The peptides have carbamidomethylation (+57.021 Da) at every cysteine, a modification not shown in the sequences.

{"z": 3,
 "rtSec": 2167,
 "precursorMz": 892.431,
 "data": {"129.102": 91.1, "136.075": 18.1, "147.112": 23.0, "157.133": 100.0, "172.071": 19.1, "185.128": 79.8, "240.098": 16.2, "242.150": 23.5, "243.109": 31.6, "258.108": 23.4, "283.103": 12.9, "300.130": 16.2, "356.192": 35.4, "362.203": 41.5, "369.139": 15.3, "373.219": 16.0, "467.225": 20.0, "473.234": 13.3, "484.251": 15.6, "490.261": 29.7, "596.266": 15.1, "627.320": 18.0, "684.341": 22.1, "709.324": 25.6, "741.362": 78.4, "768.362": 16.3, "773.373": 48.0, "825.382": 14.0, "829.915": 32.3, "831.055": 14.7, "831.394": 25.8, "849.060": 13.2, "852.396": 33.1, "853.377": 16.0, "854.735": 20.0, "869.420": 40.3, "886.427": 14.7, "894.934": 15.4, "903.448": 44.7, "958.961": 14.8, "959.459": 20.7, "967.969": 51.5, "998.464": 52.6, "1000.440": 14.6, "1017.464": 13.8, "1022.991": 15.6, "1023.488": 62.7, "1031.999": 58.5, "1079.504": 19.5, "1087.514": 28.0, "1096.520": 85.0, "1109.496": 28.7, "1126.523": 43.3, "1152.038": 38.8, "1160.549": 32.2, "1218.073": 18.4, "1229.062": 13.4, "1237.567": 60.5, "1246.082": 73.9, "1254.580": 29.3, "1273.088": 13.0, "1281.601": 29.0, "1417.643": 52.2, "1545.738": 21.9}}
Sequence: LAGNQEQEFLKYQQEQGGHQSQK
ID confidence: very high, 99%
Lower-ranked matches: none
Monoisotopic mass: 2674.2736 Da | Share of listed intensity explained: 84% | Bonds covered: 20 of 22 | Source protein: Glycinin G1 (GY1, P04776) | Specificity: one end was not made by the enzyme | Residues the ladder does not order: Q7-E8, S21-Q22
Explained peaks:
- 147.112: y1
- 362.203: y3
- 490.261: y4
- 627.320: y5
- 684.341: y6
- 869.420: y8
- 998.464: y9
- 1126.523: y10
- 1254.580: y11
- 1417.643: y12
- 709.324: y12^2
- 1545.738: y13
- 773.373: y13^2
- 829.915: y14^2
- 903.448: y15^2
- 1031.999: y17^2
- 1096.520: y18^2
- 1160.549: y19^2
- 1246.082: y21^2
- 831.055: y21^3
- 1281.601: y22^2
- 854.735: y22^3
- 185.128: b2
- 242.150: b3
- 356.192: b4
- 484.251: b5
- 1017.464: b9
- 967.969: b16^2
- 129.102: y1-H2O
- 473.234: y4-NH3
- 1109.496: y10-NH3
- 1022.991: y17-H2O^2
- 1023.488: y17-NH3^2
- 1087.514: y18-H2O^2
- 1152.038: y19-NH3^2
- 1273.088: y22-NH3^2
- 467.225: b5-NH3
- 596.266: b6-NH3
- 1000.440: b9-NH3
- 894.934: b15-H2O^2
- 958.961: b16-H2O^2
- 959.459: b16-NH3^2
- 157.133: a2
- 886.427: precursor-H2O^3
- 172.071: int. GN
- 240.098: int. QE-H2O
- 243.109: int. NQ
- 258.108: int. QE
- 300.130: int. GNQ
- 136.075: Y immonium
- 831.394: y21^3 13C

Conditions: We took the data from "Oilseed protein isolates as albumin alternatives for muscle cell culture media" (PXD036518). Recorded for this sample: organism: Glycine max; material: soybean protein isolate; extract: alkaline extraction, acid precipitation, soluble at pH 7.2, ultrafiltration 3 kDa. Proteolytic enzyme: trypsin. The instrument was Orbitrap Exploris 480, and the fragmentation method was HCD.